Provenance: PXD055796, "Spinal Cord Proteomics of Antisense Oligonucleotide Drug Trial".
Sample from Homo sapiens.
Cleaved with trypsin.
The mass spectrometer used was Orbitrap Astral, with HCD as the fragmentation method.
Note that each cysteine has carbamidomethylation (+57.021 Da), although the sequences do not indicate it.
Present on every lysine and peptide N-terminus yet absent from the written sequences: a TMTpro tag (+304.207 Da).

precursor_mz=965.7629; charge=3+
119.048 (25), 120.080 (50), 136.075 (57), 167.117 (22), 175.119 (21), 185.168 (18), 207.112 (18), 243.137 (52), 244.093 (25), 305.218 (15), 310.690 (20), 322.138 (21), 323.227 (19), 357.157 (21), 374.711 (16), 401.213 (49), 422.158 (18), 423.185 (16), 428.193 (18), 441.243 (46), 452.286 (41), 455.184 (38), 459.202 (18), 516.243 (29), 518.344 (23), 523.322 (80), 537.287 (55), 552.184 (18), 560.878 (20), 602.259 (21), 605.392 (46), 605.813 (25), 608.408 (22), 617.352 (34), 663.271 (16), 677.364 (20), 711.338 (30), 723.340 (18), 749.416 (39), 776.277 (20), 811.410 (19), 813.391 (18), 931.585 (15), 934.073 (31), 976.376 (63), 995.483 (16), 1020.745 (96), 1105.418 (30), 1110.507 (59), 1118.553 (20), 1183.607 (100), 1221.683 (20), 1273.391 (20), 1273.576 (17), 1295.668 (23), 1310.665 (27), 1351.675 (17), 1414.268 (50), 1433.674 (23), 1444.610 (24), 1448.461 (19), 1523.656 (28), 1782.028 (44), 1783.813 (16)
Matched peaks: 175.119 [y1 +R], 401.213 [y3 +PE], 516.243 [y4 +D], 976.376 [y8], 1105.418 [y9 +E], 1523.656 [y13], 452.286 [b1 +F], 523.322 [b2 +A], 749.416 [b4 +PE], 995.483 [b6 +MD], 1110.507 [b7 +D], 1273.576 [b8 +Y], 120.080 [imm F], 136.075 [imm Y]
Proposed peptides:
#1 FAPEMDDYVGTFLEGCQDDPER [99%]
Modifications: only the fixed ones
Theoretical neutral mass: 2894.2700 Da
Precursor error: -1.1 ppm
Explained intensity: 30%
Cleavages seen: 12 of 21
Protein match: Myb-binding protein 1A (MYBBP1A, Q9BQG0)
Protein's organism: Homo sapiens
Precursor neutral mass: 2894.267 Da